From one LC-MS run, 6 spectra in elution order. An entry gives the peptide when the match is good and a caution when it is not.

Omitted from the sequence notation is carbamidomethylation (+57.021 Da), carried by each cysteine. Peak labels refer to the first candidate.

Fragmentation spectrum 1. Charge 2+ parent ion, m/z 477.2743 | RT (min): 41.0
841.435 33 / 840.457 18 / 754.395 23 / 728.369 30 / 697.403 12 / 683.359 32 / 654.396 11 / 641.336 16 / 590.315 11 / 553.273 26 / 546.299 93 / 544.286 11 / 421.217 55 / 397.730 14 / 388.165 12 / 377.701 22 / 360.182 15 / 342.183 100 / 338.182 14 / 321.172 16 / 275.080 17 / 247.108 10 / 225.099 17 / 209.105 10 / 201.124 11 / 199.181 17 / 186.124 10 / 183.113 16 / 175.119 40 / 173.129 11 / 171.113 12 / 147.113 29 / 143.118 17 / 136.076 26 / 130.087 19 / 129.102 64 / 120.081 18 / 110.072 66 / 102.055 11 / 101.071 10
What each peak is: 147.113 [y1 +K], 654.396 [y6], 840.457 [y8 +GE], 171.113 [b2 +LG], 129.102 [y1-H2O], 130.087 [y1-NH3], 143.118 [a2], 102.055 [imm E], 110.072 [imm H]
Proposed peptides:
1) LGEGVTHLK (75%)

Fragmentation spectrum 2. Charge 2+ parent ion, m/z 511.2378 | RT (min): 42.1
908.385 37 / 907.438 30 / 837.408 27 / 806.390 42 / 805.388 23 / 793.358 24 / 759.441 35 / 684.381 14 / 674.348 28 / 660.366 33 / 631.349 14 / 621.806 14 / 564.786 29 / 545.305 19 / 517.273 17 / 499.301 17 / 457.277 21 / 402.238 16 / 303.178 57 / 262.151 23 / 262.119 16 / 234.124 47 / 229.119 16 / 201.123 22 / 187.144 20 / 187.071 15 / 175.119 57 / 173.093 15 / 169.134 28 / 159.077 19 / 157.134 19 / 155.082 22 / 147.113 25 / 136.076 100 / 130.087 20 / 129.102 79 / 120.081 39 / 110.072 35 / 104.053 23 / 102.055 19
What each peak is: 175.119 [y1 +R], 303.178 [y2 +Q], 793.358 [y6], 908.385 [y7 +D], 229.119 [b2 +ID], 201.123 [a2], 120.081 [imm F]
Proposed peptides:
1) IDNNFDQR (65%)

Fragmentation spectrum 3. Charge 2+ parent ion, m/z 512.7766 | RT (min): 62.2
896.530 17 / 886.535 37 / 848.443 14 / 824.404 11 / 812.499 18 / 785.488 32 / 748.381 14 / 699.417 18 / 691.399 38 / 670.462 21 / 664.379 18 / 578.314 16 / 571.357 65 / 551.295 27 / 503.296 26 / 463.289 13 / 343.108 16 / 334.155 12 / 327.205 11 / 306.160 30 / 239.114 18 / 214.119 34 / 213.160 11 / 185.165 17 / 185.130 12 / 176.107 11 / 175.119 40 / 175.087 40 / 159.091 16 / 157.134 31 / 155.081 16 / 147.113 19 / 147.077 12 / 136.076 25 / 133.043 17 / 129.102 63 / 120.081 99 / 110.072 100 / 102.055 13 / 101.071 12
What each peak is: 147.113 [y1 +K], 463.289 [y4 +STK], 578.314 [y5 +D], 691.399 [y6 +L], 334.155 [b2 +FW], 129.102 [y1-H2O], 306.160 [a2], 120.081 [imm F], 159.091 [imm W]
Proposed peptides:
1) FWLDSTKK (80%)

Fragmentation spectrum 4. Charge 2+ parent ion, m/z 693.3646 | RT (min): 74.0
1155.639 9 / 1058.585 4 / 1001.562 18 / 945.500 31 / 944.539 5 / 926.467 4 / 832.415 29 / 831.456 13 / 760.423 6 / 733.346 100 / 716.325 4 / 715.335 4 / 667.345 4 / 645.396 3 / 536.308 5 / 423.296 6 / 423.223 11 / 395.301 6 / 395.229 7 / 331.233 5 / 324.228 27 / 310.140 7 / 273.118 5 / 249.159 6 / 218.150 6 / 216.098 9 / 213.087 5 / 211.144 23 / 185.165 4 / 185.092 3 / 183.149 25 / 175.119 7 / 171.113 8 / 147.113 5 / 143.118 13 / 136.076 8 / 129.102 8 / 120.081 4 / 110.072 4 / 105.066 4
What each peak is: 147.113 [y1 +K], 218.150 [y2 +A], 832.415 [y8], 945.500 [y9 +L], 129.102 [y1-H2O], 423.223 [b4-H2O], 536.308 [b5-H2O]
Proposed peptides:
1) TLPELSPDISDAK (75%)

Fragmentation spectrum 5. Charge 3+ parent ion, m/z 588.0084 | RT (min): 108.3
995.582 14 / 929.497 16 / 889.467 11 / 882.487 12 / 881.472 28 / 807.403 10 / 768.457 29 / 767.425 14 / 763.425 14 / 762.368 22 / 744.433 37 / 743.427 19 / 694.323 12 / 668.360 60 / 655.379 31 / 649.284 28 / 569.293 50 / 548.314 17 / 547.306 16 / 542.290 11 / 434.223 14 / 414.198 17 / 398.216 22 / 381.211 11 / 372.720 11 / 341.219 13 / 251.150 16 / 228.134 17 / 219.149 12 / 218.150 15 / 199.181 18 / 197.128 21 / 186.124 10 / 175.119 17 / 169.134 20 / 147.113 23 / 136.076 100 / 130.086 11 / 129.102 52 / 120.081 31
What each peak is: no ion series assigned
Proposed peptides: unidentified

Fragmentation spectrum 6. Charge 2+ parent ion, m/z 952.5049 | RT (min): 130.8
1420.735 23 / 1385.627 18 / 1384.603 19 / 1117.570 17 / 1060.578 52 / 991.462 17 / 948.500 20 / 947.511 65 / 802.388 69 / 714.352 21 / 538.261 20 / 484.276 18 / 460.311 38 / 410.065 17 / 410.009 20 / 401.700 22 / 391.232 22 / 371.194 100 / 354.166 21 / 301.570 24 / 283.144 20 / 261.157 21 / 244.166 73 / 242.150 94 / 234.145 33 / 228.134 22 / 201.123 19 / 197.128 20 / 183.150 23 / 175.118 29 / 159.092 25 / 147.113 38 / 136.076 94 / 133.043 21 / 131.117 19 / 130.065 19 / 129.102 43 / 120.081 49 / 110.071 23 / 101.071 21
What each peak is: 147.113 [y1 +K], 234.145 [y2 +S], 460.311 [y4 +LL], 947.511 [y9], 1060.578 [y10 +L], 1420.735 [y13 +CTV], 242.150 [b2 +LQ], 371.194 [b3 +E], 484.276 [b4 +L], 129.102 [y1-H2O], 354.166 [b3-NH3], 101.071 [imm Q], 133.043 [imm C(cam)]
Proposed peptides:
1) LQELCTVLGEDSVLLSK (98%)
Modified residues: only the fixed ones | Formula: C82H142N20O29S

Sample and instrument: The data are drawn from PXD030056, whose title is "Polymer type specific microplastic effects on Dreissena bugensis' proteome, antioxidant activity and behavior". Sample organism: Dreissena rostriformis bugensis. Peptides were produced with trypsin as the protease. The instrument was Q Exactive HF-X.